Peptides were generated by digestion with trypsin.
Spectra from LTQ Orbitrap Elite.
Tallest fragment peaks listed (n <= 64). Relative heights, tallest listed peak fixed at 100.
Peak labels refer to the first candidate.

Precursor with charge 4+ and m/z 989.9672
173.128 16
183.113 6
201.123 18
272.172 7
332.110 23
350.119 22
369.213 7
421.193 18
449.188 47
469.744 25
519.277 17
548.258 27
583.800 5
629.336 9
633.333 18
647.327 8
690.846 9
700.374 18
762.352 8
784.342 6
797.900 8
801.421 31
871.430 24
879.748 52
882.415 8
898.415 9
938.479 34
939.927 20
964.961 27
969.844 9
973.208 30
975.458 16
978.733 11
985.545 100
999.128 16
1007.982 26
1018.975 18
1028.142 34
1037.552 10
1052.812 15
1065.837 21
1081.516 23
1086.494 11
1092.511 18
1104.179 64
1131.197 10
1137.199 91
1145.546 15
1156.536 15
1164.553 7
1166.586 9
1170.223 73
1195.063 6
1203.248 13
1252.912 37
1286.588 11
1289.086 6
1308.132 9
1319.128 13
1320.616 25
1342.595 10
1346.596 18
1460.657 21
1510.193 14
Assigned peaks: 272.17 y2 +PR, 629.34 y5 +QTQ, 700.37 y6 +A, 801.42 y7 +T, 938.48 y8 +H, 469.74 y8(2+), 1037.55 y9 +V, 519.28 y9(2+), 1166.59 y10 +E, 583.80 y10(2+), 633.33 y11(2+) +V, 690.85 y12(2+) +D, 797.90 y14(2+) +VD, 871.43 y15(2+) +F, 1007.98 y17(2+) +SW, 1081.52 y18(2+) +F, 1145.55 y19(2+) +Q, 1308.13 y22(2+) +PEV, 999.13 y25(3+) +KD[+21.9819]D, 1028.14 y26(3+) +S, 1065.84 y27(3+) +I, 1104.18 y28(3+) +D, 1137.20 y29(3+) +V, 1170.22 y30(3+) +V, 1203.25 y31(3+) +V, 1252.91 y32(3+) +C[+45.9877], 1286.59 y33(3+) +T, 201.12 b2 +VT, 350.12 b3 +C[+45.9877], 449.19 b4 +V, 548.26 b5 +V, 647.33 b6 +V, 762.35 b7 +D, 1342.60 b12, 898.42 b16(2+), 1289.09 b22(2+), 1346.60 b23(2+) +D, 1460.66 b25(2+) +VE, 1510.19 b26(2+) +V, 1052.81 b27(3+) +H, 1086.49 b28(3+) +T, 183.11 b2-18, 332.11 b3-18, 173.13 a2, 421.19 a4
Top candidate: VTC[+45.9877]VVVDISKDDPEVQFSWFVDDVEVHTAQTQPR plus a sodium ion in place of a proton (+21.982 Da), site not determined
Match confidence: probable